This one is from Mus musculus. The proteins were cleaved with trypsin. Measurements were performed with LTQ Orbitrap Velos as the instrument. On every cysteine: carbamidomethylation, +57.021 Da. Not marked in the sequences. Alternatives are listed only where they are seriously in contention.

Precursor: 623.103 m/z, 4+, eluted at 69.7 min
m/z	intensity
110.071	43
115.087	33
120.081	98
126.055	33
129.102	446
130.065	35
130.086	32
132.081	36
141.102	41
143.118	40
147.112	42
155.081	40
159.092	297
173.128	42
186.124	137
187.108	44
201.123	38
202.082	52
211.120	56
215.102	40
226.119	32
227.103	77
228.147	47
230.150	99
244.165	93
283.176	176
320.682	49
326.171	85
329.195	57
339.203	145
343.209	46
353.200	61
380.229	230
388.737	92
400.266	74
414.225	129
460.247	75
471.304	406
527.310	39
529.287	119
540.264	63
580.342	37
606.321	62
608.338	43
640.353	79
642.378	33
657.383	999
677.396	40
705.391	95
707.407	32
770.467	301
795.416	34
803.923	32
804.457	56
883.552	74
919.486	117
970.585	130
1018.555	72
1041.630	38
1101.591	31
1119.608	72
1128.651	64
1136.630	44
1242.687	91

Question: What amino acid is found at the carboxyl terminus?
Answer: Lysine, K.

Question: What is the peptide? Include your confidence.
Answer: PPGKPEVVDVTKNSASLIWARPK, 0.99

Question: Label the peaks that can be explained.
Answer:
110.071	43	?
115.087	33	?
120.081	98	?
126.055	33	?
129.102	446	y1-18
130.065	35	?
130.086	32	y1-17
132.081	36	?
141.102	41	?
143.118	40	?
147.112	42	y1
155.081	40	internal PG
159.092	297	immonium W
173.128	42	internal VT-28
186.124	137	internal GK
187.108	44	internal VD-28
201.123	38	internal VT
202.082	52	internal NS
211.120	56	?
215.102	40	internal VD
226.119	32	?
227.103	77	internal PE
228.147	47	internal AR
230.150	99	internal TK
244.165	93	y2
283.176	176	internal PGK
320.682	49	y5-17^2+
326.171	85	internal PEV
329.195	57	y5^2+
339.203	145	?
343.209	46	?
353.200	61	b7^2+
380.229	230	b4
388.737	92	?
400.266	74	y3
414.225	129	internal WAR
460.247	75	b9^2+
471.304	406	y4
527.310	39	internal IWAR
529.287	119	?
540.264	63	internal PEVVD
580.342	37	?
606.321	62	b6
608.338	43	internal PGKPEV
640.353	79	y5-17
642.378	33	?
657.383	999	y5
677.396	40	a7
705.391	95	b7
707.407	32	?
770.467	301	y6
795.416	34	b16-17^2+
803.923	32	b16^2+
804.457	56	b8
883.552	74	y7
919.486	117	b9
970.585	130	y8
1018.555	72	b10
1041.630	38	?
1101.591	31	b11-18
1119.608	72	b11
1128.651	64	y10
1136.630	44	?
1242.687	91	y11